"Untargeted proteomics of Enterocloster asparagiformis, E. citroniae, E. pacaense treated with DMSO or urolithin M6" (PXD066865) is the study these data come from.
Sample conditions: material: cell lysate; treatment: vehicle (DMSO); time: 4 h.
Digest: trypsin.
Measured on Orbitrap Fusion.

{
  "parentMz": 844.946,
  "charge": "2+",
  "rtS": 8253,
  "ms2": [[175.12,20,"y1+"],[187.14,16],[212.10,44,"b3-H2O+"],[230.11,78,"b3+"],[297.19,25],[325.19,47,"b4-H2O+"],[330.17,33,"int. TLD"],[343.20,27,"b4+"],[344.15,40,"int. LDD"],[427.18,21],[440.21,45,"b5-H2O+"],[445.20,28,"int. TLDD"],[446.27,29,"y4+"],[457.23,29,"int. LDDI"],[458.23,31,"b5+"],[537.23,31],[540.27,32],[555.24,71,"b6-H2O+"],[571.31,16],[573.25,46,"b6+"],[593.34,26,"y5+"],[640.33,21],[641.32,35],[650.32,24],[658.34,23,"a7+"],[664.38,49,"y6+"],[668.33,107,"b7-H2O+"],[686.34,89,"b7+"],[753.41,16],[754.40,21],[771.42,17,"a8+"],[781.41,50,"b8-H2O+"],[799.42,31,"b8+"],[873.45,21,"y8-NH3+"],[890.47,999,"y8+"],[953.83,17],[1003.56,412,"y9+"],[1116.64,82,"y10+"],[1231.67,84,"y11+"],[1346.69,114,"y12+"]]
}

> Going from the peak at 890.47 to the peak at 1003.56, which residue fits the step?
The residue matching the gap of 113.09 is leucine or isoleucine (L/I), residue mass 113.08.

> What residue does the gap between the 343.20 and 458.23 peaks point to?
The residue mass of aspartate (D) is 115.03, which matches the gap of 115.03.

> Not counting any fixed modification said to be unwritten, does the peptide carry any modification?
No, nothing to report.

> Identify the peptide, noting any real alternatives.
GATLDDILPEAFATVR 99%

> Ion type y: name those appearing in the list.
y1, y4, y5, y6, y8, y9, y10, y11 and y12.

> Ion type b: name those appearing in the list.
b3, b4, b5, b6, b7 and b8.

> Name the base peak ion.
m/z 890.47 is identified as y8+, representing the last 8 residues (PEAFATVR), charge 1+.